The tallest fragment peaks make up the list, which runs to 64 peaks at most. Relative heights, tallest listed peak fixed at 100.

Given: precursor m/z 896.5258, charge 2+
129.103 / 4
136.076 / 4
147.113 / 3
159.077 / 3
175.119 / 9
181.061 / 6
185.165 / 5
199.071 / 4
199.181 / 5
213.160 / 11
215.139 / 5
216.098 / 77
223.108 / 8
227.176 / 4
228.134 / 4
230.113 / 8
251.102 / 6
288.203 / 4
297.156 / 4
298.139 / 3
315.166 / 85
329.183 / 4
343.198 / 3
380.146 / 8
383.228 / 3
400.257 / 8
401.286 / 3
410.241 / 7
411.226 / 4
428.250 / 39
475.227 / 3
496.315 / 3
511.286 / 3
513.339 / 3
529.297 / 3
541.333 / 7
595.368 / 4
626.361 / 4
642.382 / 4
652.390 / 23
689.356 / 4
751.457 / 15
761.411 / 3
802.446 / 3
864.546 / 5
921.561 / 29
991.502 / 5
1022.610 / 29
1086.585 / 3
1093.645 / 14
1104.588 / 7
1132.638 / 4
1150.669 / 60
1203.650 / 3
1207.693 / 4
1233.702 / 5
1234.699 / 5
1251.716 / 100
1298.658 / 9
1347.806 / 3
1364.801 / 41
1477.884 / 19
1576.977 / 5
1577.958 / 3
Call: SQVLITGATGLVGGHLLR
Conf.: very high, 99%
Modifications: none
Theoretical neutral mass: 1791.0367 Da
Cleavages seen: 15 of 17
Precursor neutral mass: 1791.037 Da
Order taken from the database: S1-Q2, G14-H15
Labelled peaks: 175.119 y1, 288.203 y2, 401.286 y3, 595.368 y5, 652.390 y6, 751.457 y7, 864.546 y8, 921.561 y9, 1022.610 y10, 1093.645 y11, 1150.669 y12, 1251.716 y13, 626.361 y13 2+, 1364.801 y14, 1477.884 y15, 216.098 b2, 315.166 b3, 428.250 b4, 541.333 b5, 642.382 b6, 1233.702 y13-H2O, 1234.699 y13-NH3, 199.071 b2-NH3, 297.156 b3-H2O, 298.139 b3-NH3, 410.241 b4-H2O, 411.226 b4-NH3, 400.257 a4, 513.339 a5, 185.165 internal VL-CO, 199.181 internal LI-CO, 213.160 internal VL, 215.139 internal IT, 227.176 internal LI, 228.134 internal QV
Likely interfering peptide: SAALNMVITETGAATAAAK, 2+, precursor 895.97. Ions: 147.113 y1, 159.077 b2, 230.113 b3, 343.198 b4, 761.411 y9, 991.502 y11, 1104.588 y12, 1203.650 y13

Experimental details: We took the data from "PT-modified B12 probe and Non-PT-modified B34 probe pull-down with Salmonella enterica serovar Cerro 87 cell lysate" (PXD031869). The specimen is from Salmonella enterica subsp. enterica serovar Cerro. Sample details: strain: Cerro 87; material: cell lysate pull-down; medium: LB; treatment: PT-modified DNA probe B12 pull-down. Enzyme used for proteolysis: trypsin. Instrument | Q Exactive.